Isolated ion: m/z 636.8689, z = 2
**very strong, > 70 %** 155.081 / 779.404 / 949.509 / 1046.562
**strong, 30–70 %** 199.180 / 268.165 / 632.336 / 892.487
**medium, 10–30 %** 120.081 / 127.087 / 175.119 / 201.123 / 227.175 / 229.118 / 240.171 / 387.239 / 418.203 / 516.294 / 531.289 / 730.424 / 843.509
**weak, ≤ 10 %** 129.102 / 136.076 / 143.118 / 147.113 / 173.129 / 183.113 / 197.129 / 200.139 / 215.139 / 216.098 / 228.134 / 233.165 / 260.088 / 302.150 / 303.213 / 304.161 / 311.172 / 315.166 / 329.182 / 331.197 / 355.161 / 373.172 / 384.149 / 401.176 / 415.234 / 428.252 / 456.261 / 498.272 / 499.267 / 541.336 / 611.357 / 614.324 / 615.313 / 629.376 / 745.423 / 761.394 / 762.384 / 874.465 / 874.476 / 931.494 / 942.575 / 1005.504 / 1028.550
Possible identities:
#1 LIPGLFTINER | 99%
Mods: none | Elemental formula: C59H97N15O16 | Calculated mass: 1271.7238 Da | Mass error: -0.4 ppm | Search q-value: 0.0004
Explained peaks:
int PG: 155.081
y9: 1046.562
y6: 779.404
y8: 949.509
y5: 632.336
a2: 199.180
int IPG: 268.165
y7: 892.487
y1: 175.119
y4: 531.289
int PG-CO: 127.087
b2: 227.175
immonium F: 120.081
y3: 418.203
y9-H2O: 1028.550
int PGLF: 415.234
int TIN-H2O: 311.172
y8-H2O: 931.494
y3-NH3: 401.176
int TIN: 329.182
y6-H2O: 761.394
int TI: 215.139
y2: 304.161
y6-NH3: 762.384
int IN-CO: 200.139
int IN: 228.134
y7-H2O: 874.476
int TI-H2O: 197.129
y5-NH3: 615.313
y5-H2O: 614.324

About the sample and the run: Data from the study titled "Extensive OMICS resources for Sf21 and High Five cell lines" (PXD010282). The study's record names Spodoptera frugiperda and Trichoplusia ni. Sample details: strain: Sf21; material: cells; extract: tryptic peptides, high pH reversed-phase prefractionated; method: MaxQuant Andromeda peak list, HCD FTMS. The peptides come from proteins digested with trypsin. Fragments with a clear isotope pattern were recalculated as singly charged ions.